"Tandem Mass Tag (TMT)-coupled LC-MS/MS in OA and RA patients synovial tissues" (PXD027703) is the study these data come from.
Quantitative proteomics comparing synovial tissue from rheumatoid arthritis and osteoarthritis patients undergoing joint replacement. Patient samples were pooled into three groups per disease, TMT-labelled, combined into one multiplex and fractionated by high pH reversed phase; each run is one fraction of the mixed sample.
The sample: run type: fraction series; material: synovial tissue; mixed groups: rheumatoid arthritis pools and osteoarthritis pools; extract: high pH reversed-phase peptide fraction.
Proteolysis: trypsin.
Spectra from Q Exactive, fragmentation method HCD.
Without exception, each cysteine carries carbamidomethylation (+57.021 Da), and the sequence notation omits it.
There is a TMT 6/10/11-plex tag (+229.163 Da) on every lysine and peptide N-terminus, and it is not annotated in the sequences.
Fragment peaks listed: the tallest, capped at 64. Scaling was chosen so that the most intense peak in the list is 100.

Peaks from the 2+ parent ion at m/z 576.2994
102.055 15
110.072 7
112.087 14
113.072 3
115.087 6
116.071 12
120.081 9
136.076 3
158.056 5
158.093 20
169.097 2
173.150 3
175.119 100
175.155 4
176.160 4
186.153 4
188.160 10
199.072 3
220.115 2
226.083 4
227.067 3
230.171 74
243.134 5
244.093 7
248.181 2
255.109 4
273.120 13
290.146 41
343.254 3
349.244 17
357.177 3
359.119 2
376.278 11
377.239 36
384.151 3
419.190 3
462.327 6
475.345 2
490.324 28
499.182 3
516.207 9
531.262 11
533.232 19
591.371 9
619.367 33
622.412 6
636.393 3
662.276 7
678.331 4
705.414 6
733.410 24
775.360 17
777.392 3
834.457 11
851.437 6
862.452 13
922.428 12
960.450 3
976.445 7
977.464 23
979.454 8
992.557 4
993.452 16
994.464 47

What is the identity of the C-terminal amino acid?
R, arginine.

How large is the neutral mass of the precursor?
The neutral mass is 1150.584 Da, from (m/z − 1.00728) × 2.

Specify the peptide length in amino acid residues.
Its length is 7 residues.

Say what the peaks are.
y1 +R	175.119
y2 +D	290.146
y3 +E	419.190
y4 +N	533.232
y5 +E	662.276
y6 +L	775.360
b1 +F	377.239
b2 +L	490.324
b3 +E	619.367
b4 +N	733.410
b5 +E	862.452
y1-NH3	158.093
y2-NH3	273.120
y4-NH3	516.207
b6-NH3	960.450
a1	349.244
a2	462.327
a3	591.371
a4	705.414
a5	834.457
internal EN-H2O	226.083
internal LE	243.134
internal EN	244.093
internal LEN	357.177
internal NED	359.119
immonium E	102.055
immonium R-NH3	112.087
immonium F	120.081
cleaved tag	230.171

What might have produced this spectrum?
1) FLENEDR 0.99